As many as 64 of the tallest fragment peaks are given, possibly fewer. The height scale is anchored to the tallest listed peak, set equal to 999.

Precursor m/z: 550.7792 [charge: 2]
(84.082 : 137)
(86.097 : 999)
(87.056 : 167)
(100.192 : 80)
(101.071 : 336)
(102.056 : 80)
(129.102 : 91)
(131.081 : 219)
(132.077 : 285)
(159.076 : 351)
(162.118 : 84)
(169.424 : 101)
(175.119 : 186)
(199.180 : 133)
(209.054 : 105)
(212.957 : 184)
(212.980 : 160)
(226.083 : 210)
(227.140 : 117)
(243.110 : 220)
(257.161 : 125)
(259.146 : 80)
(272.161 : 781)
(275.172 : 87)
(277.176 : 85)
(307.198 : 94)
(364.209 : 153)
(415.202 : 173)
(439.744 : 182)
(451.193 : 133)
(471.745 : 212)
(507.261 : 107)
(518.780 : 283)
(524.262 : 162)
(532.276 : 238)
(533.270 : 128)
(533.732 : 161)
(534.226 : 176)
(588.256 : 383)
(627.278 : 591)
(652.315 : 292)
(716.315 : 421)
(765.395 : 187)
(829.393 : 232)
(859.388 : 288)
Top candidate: SALIQHM[Oxidation]ER, 99%
Modified residues: oxidation on M7
Elemental formula: C45H77N15O15S
Calculated mass: 1099.5444 Da
Mass error: -0.5 ppm
Explained intensity: 56%
Bond coverage: 7 of 8
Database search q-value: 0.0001
Protein's organism: Bos taurus
Neutral mass: 1099.544 Da
Order not fixed by the main ion series: M7-E8
Annotation:
- immonium L/I, 86.10
- immonium Q, 101.07
- immonium E, 102.06
- a2, 131.08
- b2, 159.08
- y1, 175.12
- b3, 272.16
- y6(2+), 415.20
- y7-CH4SO(2+), 439.74
- y3, 451.19
- y7(2+), 471.75
- y8(2+), 507.26
- parent-CH4SO(2+), 518.78
- y4, 588.26
- y5-CH4SO, 652.32
- y5, 716.32
- y6-CH4SO, 765.40
- y6, 829.39

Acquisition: The biological source of the sample is Bos taurus. Sample conditions: strain: German Holstein; material: kidney cortex and medulla; medium: total mixed ration, 15% crude protein. Protein digestion was performed with trypsin. Note that the instrument was Q Exactive HF.